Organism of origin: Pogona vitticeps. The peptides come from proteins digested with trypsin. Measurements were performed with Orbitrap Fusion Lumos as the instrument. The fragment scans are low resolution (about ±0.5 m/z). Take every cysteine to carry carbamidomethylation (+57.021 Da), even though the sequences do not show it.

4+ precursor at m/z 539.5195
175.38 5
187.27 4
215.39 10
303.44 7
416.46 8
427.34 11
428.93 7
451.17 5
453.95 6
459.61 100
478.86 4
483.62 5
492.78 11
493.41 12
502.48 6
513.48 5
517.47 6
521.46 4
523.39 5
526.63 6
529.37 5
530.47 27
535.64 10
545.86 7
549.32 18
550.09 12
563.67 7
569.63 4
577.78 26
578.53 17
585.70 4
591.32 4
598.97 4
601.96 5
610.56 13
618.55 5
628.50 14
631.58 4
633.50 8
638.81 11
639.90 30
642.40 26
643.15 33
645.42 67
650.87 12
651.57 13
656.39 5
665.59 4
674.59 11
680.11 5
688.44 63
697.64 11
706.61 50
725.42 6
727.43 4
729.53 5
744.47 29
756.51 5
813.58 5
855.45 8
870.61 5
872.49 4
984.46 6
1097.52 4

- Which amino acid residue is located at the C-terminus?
  Arginine [R].

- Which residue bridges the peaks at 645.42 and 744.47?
  The gap equals 99.05 and corresponds to valine (V), which has a residue mass of 99.07.

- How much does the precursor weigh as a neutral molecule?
  2154.049 Da, found by subtracting 1.00728 from the m/z and multiplying the difference by 4.

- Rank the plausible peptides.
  {"KKHADGM[+15.9949]AELGEQVDNLQR": 0.99}

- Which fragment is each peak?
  {"y1 +R": 175.38, "y2 +Q": 303.44, "y3 +L": 416.46, "y4 +N": 530.47, "y5 +D": 645.42, "y6 +V": 744.47, "y7 +Q": 872.49, "y11++": 650.87, "b9++": 492.78, "b10 +L": 1097.52, "b10++": 549.32, "b13++ +GEQ": 706.61, "b15++ +VD": 813.58, "b16++ +N": 870.61, "y6-NH3": 727.43, "b12-H2O++": 633.50, "b13-H2O++": 697.64}

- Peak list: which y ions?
  y1, y2, y3, y4, y5, y6, y7 and y11.

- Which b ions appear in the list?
  b9, b10, b13, b15 and b16.

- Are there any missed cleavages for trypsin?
  Count: 2. Location: after K1 and K2.